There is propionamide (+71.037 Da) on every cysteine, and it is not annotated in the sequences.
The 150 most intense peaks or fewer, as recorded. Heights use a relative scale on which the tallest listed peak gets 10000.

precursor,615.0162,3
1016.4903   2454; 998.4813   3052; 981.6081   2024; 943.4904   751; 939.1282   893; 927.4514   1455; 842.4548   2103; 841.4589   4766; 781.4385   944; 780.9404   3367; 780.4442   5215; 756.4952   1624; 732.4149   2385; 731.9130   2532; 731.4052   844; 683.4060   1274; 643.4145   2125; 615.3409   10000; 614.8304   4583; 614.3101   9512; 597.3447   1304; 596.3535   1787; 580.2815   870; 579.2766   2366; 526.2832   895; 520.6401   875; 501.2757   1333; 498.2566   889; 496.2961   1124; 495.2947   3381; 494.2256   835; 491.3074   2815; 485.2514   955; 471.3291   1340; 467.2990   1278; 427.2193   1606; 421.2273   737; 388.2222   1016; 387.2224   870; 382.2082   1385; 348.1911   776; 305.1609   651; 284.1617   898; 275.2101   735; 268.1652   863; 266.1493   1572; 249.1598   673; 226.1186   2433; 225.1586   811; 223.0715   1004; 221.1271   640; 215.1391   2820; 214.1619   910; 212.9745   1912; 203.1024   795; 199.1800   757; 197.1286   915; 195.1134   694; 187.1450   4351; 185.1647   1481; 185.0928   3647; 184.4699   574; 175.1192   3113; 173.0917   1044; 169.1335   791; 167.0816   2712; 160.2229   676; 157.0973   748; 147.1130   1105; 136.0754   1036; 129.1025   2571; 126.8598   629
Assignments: 147.11: y1 | 275.21: y2 | 471.33: y4 | 643.41: y6 | 756.50: y7 | 981.61: y9 | 491.31: y9++ | 731.91: y14++ | 780.44: y15++ | 185.09: b2 | 284.16: b3 | 129.10: y1-H2O | 167.08: b2-H2O | 266.15: b3-H2O | 157.10: a2 | 579.28: int(PPPSAE) | 580.28: int(PPPSAE) isotope | 732.41: y14++ isotope | 780.94: y15++ isotope | 781.44: y15++ 2nd isotope
Peptide call: PSVPPPSAEPQIATPVKK [0.99]
Molecular formula: C84H139N21O25; Calculated monoisotopic mass: 1842.0251 Da; Precursor error: +0.9 ppm; Cleavages seen: 9 of 17; Protein match: Pyruvate dehydrogenase protein X component (PDHX, P22439); Location: 156-173; Species: Bos taurus; Neutral mass: 1842.027 Da

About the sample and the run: The sample material stems from Bos taurus. Kidney cortex and medulla powder was lysed, separated by SDS-PAGE, and each lane cut into 10 slices for in-gel trypsin digestion. Peptides were run on EASY-nLC 1200 C18 nanoLC with a Q Exactive HF Orbitrap; slice data merged per animal. Conditions of this sample: strain: German Holstein; material: kidney cortex and medulla; medium: total mixed ration, 15% crude protein. Digestion: trypsin. These spectra were measured on Q Exactive HF.